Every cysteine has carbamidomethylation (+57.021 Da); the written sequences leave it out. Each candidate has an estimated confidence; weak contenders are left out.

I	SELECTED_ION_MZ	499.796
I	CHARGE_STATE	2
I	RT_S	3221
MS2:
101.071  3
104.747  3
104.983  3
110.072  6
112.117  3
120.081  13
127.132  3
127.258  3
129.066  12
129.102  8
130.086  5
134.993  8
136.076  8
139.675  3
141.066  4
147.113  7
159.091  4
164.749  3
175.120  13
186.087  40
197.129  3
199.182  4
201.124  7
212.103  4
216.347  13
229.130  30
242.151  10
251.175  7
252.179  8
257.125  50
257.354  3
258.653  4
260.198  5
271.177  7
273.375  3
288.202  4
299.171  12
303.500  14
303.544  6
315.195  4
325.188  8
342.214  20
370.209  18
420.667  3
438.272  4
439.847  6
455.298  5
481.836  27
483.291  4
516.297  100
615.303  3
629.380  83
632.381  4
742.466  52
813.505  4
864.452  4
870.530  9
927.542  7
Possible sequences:
* AGGAIIPMLR [80%]
* AGGAILPMIR [20%]
The I/L forms fit the peaks equally well.
Labelled peaks for the first candidate:
y4	516.297
y5	629.380
y6	742.466
b4	257.125
b3	186.087
a4	229.130
a5	342.214
b5	370.209
y1	175.120
b2	129.066
int. GGAI	299.171
int. GAI	242.151
y8	870.530
y2-NH3	271.177
y9	927.542
a6	455.298
y7	813.505
y5^2	315.195
y2	288.202
b6	483.291
a2	101.071

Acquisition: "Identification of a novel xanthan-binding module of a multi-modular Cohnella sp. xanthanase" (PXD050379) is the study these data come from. The sample comes from Cohnella sp. Conditions of this sample: strain: 56 VKM B-36720; genome: JAZDQE000000000; material: culture supernatant (secretome); extract: in-gel tryptic digest. enzyme=trypsin. These are HCD spectra acquired on Q Exactive HF.